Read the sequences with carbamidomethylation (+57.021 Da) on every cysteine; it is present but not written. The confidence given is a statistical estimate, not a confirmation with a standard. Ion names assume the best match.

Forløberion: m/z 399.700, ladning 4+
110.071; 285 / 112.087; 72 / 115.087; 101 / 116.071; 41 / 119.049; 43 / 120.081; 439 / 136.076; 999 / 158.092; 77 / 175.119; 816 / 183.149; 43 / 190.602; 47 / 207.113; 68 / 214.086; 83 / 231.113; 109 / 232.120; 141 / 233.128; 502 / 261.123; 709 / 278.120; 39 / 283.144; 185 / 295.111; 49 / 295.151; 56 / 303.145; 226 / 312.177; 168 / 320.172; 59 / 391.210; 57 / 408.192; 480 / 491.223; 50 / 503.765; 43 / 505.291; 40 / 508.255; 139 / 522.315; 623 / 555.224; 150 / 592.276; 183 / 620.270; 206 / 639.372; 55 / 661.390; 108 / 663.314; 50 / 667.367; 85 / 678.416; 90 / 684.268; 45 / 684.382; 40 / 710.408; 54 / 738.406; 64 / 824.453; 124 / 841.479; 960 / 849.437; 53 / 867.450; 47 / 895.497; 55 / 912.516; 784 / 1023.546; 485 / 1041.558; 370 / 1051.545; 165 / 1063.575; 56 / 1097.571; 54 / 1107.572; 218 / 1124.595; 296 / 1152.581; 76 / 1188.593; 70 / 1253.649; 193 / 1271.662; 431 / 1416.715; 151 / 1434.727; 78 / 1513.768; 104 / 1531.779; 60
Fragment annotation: 110.071 [immonium H]; 112.087 [immonium R-NH3]; 120.081 [immonium F]; 136.076 [immonium Y]; 158.092 [y1-NH3]; 175.119 [y1]; 233.128 [a2]; 261.123 [b2]; 295.111 [internal FM[Oxidation]]; 295.151 [y2-NH3]; 312.177 [y2]; 320.172 [internal YR]; 391.210 [internal AYR]; 408.192 [b3]; 505.291 [y4-NH3]; 522.315 [y4]; 555.224 [b4]; 620.270 [b5-CH4SO]; 661.390 [y5-NH3]; 678.416 [y5]; 684.268 [b5]; 824.453 [y6-NH3]; 841.479 [y6]; 895.497 [y7-NH3]; 912.516 [y7]; 1023.546 [y8-H2O]; 1041.558 [y8]; 1124.595 [y9-CH4SO]; 1188.593 [y9]; 1271.662 [y10-CH4SO]; 1434.727 [y11-CH4SO]
Matches: {"PYFM[Oxidation]EAYRPIHR": "99%"}
Mods: oxidation on M4; Molecular formula: C74H106N20O18S; Bonds covered: 9 of 11; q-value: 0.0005; Neutral mass: 1594.771 Da

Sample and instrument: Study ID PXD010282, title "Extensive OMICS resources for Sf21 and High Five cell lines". Species listed for the study: Spodoptera frugiperda and Trichoplusia ni. Recorded for this sample: strain: Sf21; material: cells; extract: tryptic peptides, high pH reversed-phase prefractionated; method: MaxQuant Andromeda peak list, HCD FTMS. Digestion: trypsin. Processing: isotope clusters collapsed and converted to charge 1; other peaks left as measured.